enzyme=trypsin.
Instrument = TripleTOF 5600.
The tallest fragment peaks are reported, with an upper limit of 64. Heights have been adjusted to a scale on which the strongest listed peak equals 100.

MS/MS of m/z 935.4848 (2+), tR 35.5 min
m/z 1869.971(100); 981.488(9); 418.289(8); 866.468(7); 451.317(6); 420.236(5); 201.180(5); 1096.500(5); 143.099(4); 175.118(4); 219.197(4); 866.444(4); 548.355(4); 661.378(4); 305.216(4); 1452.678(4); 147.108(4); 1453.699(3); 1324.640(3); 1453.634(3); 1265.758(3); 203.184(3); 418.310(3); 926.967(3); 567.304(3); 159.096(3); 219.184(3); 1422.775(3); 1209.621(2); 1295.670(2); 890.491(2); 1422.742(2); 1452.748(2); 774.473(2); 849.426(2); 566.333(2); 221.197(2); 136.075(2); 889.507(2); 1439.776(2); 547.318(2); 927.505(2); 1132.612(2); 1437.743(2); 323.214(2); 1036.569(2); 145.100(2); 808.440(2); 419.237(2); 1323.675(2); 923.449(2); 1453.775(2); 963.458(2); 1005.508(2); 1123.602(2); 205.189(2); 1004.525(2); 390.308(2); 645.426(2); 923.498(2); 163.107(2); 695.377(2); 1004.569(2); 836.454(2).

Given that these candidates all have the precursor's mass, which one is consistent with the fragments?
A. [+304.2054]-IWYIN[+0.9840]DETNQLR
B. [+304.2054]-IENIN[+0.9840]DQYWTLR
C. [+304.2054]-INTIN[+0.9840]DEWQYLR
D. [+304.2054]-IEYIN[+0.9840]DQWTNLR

[+304.2054]-IENIN[+0.9840]DQYWTLR, candidate B.

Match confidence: 0.99
Ion assignments:
ion	m/z
immonium Y	136.075
y1	175.118
a1	390.308
b1	418.289
b3	661.378
b4	774.473
y6-NH3	849.426
y6	866.444
b5	889.507
precursor-NH3++	926.967
y7-H2O	963.458
y7	981.488
b6	1004.525
y8	1096.500
y11	1452.678
precursor	1869.971